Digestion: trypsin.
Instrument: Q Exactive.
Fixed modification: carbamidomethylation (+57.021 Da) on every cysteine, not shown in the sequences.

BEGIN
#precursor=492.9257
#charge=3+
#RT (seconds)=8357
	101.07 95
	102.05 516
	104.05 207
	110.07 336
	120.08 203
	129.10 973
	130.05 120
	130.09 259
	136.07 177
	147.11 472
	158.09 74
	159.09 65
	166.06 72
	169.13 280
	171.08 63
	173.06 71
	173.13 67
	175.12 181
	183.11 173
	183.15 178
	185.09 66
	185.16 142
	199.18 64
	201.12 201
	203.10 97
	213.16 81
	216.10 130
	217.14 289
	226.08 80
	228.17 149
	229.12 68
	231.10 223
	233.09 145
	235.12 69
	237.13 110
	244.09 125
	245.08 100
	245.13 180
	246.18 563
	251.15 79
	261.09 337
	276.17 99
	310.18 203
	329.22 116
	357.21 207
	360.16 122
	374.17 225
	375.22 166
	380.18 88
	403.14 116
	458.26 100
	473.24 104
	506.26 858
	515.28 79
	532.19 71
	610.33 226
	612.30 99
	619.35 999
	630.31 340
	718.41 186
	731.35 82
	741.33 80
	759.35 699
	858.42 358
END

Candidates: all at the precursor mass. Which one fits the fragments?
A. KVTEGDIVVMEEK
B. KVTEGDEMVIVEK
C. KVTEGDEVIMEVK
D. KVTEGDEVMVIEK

C

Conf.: 99%
Ions assigned: 619.35 -> y5; 129.10 -> y1-H2O; 506.26 -> y4; 759.35 -> b7; 246.18 -> y2; 102.05 -> imm(E); 147.11 -> y1; 858.42 -> b8; 630.31 -> b6; 261.09 -> internal ME; 217.14 -> internal IM-CO; 130.09 -> y1-NH3; 374.17 -> internal IME; 231.10 -> internal TE; 357.21 -> y3-H2O; 104.05 -> imm(M); 310.18 -> y5^2; 201.12 -> internal VT; 718.41 -> y6; 245.13 -> internal IM; 183.11 -> internal VT-H2O; 375.22 -> y3; 228.17 -> b2; 233.09 -> internal ME-CO; 185.16 -> internal VI-CO; 360.16 -> internal MEV; 329.22 -> b3; 403.14 -> internal TEGD; 473.24 -> internal EVIM; 458.26 -> b4; 245.08 -> internal DE; 612.30 -> b6-H2O; 203.10 -> internal TE-CO; 380.18 -> b7^2; 731.35 -> a7; 213.16 -> internal VI; 741.33 -> b7-H2O; 515.28 -> b5; 173.06 -> internal GD; 229.12 -> internal EV; 173.13 -> internal VT-CO